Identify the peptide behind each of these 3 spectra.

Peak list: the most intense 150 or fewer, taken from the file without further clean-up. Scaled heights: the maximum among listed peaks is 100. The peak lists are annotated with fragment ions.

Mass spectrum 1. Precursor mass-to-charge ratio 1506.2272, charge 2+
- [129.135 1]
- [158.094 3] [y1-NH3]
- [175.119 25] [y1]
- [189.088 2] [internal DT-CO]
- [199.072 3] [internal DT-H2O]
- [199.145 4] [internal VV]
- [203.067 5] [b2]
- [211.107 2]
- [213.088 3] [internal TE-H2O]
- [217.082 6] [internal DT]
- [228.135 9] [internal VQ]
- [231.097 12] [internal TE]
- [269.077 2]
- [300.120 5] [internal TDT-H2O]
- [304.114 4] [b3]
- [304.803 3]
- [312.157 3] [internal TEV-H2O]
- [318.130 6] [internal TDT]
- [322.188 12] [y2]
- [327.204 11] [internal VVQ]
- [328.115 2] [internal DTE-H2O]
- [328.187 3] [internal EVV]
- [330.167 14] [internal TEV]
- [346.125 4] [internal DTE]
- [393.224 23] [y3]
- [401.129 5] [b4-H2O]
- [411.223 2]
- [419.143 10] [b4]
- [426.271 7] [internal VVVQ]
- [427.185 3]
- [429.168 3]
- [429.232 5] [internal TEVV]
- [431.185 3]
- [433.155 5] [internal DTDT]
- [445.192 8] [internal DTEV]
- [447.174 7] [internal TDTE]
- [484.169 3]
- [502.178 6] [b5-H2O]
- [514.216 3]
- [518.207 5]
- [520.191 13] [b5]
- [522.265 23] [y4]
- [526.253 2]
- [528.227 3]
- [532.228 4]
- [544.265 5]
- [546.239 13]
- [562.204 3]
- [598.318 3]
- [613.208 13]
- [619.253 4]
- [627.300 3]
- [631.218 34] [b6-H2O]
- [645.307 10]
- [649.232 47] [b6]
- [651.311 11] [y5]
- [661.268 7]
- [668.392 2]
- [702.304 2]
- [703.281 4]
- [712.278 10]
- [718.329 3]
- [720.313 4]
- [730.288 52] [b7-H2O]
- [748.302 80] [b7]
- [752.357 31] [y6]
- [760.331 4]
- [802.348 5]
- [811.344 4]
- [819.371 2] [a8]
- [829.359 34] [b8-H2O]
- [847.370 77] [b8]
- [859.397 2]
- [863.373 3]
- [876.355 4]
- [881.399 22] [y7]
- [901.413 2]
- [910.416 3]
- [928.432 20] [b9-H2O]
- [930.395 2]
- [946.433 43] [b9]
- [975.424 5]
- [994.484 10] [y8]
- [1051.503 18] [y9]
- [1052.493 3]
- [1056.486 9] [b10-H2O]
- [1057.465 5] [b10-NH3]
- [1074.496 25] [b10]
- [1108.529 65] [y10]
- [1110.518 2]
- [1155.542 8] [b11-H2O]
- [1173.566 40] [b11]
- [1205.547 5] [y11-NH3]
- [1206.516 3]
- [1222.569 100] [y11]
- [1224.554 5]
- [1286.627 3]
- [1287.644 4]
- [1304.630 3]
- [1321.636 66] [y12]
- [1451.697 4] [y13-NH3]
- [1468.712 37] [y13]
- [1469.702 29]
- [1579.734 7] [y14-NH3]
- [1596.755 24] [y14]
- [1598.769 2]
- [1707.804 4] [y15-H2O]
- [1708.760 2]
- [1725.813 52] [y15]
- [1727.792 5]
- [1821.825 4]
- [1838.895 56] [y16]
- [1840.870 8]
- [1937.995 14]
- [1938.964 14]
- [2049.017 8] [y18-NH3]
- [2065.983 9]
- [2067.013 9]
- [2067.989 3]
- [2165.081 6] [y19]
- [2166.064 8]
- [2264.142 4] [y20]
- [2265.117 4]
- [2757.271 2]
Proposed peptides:
* SDTDTEVVVQVIEQFVNGGLETEEAFR, probability 0.99
Bond coverage: 25 of 26

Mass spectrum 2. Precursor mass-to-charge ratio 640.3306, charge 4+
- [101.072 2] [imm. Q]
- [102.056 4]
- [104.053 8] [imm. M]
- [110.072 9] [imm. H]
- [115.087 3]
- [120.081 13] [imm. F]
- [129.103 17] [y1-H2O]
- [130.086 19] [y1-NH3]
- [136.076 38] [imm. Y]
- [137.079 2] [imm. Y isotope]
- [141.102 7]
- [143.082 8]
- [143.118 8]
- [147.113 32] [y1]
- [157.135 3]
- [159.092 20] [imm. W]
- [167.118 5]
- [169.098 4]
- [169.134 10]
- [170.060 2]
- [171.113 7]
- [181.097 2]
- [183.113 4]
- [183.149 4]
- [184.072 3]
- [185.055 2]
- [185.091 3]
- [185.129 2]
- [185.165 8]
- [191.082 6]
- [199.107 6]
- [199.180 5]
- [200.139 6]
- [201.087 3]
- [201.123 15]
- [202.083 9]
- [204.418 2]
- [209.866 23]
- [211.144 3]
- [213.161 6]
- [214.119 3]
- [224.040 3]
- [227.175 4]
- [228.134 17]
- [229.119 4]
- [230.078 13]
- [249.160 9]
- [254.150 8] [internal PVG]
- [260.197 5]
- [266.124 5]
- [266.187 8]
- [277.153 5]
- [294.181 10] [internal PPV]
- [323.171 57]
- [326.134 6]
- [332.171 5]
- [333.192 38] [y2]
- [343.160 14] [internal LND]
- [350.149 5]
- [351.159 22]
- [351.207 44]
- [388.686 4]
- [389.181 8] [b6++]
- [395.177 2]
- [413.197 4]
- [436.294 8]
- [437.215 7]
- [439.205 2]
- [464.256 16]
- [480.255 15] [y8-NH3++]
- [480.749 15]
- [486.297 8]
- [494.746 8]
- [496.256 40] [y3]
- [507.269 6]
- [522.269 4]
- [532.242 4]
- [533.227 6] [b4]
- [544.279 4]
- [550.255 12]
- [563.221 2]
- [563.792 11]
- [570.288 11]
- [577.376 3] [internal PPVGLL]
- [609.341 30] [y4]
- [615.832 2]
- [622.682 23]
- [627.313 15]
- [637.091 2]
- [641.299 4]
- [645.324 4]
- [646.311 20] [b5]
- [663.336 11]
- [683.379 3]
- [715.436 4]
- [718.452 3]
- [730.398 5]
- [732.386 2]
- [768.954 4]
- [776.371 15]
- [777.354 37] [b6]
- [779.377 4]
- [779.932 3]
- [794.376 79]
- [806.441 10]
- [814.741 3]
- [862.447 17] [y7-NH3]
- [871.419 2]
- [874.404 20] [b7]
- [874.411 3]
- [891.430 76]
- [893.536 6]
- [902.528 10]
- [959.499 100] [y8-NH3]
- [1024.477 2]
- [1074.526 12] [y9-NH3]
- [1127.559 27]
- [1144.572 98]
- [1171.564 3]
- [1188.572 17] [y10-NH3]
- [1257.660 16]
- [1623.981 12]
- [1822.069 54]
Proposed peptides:
* [Gln->pyro-Glu]-QHFHIMPPVGLLNDPNGVIYWK, probability 0.90
Bond coverage: 8 of 21

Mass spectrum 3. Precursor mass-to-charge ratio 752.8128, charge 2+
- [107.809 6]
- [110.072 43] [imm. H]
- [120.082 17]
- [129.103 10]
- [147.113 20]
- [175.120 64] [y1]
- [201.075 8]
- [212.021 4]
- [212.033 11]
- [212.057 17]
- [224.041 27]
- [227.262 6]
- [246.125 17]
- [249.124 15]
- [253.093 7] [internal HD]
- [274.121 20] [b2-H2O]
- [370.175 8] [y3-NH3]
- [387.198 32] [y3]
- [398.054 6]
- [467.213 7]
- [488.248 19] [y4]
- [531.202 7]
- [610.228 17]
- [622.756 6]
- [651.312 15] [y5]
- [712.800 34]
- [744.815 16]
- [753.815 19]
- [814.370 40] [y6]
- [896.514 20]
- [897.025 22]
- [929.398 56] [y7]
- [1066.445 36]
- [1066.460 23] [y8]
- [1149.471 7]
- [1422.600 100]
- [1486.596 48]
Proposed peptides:
* QYM[Oxidation]HDYYTPDR, probability 0.99
Bond coverage: 7 of 10

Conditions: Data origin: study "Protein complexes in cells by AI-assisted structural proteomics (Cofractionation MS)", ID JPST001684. Origin (species): Bacillus subtilis subsp. subtilis str. 168. Cleavage enzyme: trypsin. Instrument for these spectra: Q Exactive.